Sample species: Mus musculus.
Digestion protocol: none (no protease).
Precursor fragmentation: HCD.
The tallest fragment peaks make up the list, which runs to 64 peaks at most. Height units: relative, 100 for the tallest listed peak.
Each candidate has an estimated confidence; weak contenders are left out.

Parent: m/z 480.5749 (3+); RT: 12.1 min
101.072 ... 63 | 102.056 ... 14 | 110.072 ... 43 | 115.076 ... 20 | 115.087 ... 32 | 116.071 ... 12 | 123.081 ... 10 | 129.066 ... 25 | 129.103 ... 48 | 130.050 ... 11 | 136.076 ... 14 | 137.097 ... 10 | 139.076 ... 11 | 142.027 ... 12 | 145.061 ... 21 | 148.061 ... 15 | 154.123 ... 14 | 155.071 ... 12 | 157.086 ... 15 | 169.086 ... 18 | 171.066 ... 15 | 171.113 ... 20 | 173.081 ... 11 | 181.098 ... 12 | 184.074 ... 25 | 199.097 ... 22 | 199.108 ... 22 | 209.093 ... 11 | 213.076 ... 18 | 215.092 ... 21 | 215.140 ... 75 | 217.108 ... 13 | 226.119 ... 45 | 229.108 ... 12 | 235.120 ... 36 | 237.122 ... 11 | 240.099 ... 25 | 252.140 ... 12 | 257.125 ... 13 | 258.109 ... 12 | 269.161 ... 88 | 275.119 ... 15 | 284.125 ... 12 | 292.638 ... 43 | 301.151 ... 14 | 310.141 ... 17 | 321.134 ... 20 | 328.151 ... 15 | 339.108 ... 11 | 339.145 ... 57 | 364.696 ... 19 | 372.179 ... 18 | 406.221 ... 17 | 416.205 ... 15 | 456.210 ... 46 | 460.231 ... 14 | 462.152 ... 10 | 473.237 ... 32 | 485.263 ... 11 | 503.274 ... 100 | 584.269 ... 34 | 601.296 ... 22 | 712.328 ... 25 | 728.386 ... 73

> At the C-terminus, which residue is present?
L/I, leucine or isoleucine.

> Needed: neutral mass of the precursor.
1438.703 Da, where the mass equals 3 times (m/z − 1.00728).

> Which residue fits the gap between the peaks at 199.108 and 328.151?
The gap is 129.043, which matches glutamate (E), residue mass 129.043.

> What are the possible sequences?
PTEQQQPQPHHI (99%)

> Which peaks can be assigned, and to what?
101.072: imm(Q)
102.056: imm(E)
110.072: imm(H)
171.113: a2+
181.098: b2-H2O+
199.108: b2+
252.140: y4++
269.161: y2+
310.141: b3-H2O+
328.151: b3+
364.696: y6++
372.179: PHH internal
406.221: y3+
456.210: b4+
460.231: PQPH internal
485.263: y4-H2O+
503.274: y4+
584.269: b5+
712.328: b6+
728.386: y6+

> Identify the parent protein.
LIM and SH3 domain protein 1 (Lasp1, Q61792), residues 155 to 166.

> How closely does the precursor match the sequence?
The theoretical m/z is 480.5724, which gives an error of +5.2 ppm.

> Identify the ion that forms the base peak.
Ion: y4+. m/z: 503.274. Corresponds to the last 4 residues (PHHI), charge 1+.